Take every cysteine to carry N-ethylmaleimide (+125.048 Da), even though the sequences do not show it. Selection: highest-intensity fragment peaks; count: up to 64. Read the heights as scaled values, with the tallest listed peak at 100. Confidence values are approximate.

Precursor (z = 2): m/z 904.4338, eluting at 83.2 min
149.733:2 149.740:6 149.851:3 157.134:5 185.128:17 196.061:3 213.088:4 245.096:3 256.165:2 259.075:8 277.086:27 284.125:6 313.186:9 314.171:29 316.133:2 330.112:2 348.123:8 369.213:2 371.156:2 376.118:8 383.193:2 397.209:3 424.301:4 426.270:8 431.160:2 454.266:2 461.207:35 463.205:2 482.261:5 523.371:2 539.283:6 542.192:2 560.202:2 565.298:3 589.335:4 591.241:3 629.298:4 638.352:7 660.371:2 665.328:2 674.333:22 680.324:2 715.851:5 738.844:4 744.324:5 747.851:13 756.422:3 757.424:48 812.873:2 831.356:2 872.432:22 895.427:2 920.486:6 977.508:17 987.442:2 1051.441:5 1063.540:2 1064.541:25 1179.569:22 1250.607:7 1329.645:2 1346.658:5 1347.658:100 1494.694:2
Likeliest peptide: LAEM(ox)PADSGYPAYLGAR(+10)
Chance of being right: 0.99
Mods: oxidation on M4 and a heavy SILAC label on R17 | Monoisotopic mass: 1806.8486 Da | Bonds covered: 14 of 16 | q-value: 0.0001 | Measured neutral mass: 1806.853 Da
Marked peaks:
256.165  y2
313.186  y3
426.270  y4
589.335  y5
660.371  y6
757.424  y7
920.486  y8
977.508  y9
1064.541  y10
1179.569  y11
1250.607  y12
1347.658  y13
674.333  y13 2+
1494.694  y14
747.851  y14 2+
185.128  b2
314.171  b3
461.207  b4
629.298  b6
744.324  b7
831.356  b8
1051.441  b10
1329.645  y13-H2O
665.328  y13-H2O 2+
715.851  y14-CH4SO 2+
738.844  y14-H2O 2+
397.209  b4-CH4SO
565.298  b6-CH4SO
680.324  b7-CH4SO
987.442  b10-CH4SO
157.134  a2
872.432  precursor-CH4SO 2+
895.427  precursor-H2O 2+
245.096  internal M(ox)P
259.075  internal EM(ox)-H2O
277.086  internal EM(ox)
284.125  internal PAD
316.133  internal M(ox)PA
330.112  internal AEM(ox)-H2O
348.123  internal AEM(ox)
371.156  internal PADS
431.160  internal M(ox)PAD
591.241  internal PADSGY

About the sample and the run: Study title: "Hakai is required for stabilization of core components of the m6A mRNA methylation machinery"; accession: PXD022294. Sample from Drosophila melanogaster. The sample: strain: S2R+; material: cells; silac mix: Hakai knockdown (heavy) vs lacZ control knockdown (light), forward. Digestion: trypsin. MS instrument: Q Exactive Plus | fragmentation: HCD.